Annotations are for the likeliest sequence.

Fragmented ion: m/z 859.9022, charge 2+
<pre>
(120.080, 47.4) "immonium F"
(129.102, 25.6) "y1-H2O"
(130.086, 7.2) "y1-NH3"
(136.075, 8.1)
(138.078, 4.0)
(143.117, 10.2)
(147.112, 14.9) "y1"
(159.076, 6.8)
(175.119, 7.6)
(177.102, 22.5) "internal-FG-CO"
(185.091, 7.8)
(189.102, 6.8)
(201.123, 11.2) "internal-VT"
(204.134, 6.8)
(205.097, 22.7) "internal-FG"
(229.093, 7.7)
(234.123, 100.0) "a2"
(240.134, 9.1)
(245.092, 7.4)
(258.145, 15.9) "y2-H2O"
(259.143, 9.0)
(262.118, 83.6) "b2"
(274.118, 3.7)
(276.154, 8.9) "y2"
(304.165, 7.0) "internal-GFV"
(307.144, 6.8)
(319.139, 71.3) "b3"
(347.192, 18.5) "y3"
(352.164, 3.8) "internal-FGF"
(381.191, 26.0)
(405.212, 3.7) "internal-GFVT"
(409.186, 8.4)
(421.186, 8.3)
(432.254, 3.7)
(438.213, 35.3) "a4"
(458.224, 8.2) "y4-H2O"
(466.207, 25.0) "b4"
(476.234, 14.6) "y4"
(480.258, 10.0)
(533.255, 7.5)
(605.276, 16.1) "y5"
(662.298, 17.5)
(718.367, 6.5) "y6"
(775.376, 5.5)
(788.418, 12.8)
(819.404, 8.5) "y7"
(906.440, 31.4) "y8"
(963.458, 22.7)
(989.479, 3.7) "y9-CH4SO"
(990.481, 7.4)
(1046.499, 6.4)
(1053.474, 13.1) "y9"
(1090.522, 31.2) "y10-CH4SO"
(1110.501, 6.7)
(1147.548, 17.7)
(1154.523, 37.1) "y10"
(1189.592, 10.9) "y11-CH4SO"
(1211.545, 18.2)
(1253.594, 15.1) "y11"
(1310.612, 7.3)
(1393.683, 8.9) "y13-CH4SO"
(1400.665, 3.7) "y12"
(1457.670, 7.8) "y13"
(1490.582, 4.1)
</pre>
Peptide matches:
1. [Carbamidomethyl]-GFGFVTM[Oxidation]STIEEAEK (prob. 70%)

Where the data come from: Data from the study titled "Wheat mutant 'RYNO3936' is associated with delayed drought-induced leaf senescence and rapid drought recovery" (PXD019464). The sample derives from Triticum aestivum. The sample: material: leaf. Digestion: trypsin. The peptides were measured on Orbitrap Fusion.